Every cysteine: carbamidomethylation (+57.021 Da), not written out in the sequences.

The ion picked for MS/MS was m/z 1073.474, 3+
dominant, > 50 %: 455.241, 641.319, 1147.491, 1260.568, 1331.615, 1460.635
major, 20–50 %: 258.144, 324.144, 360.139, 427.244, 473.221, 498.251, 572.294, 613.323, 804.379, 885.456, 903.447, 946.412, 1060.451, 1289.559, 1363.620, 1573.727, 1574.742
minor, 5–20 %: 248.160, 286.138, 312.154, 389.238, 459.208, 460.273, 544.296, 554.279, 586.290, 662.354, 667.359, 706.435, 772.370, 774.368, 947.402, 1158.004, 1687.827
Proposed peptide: not identified

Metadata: Taxon: Mus musculus. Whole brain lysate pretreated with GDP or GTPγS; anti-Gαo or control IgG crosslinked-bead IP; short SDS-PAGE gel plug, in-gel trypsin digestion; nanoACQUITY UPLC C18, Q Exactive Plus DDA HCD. The sample: material: whole brain lysate immunoprecipitate; treatment: anti-Gαo IP, GDP; dose: 100 µM nucleotide; extract: gel plug in-gel tryptic digest. Enzymatic digestion was performed using trypsin. The mass spectrometer was Q Exactive Plus.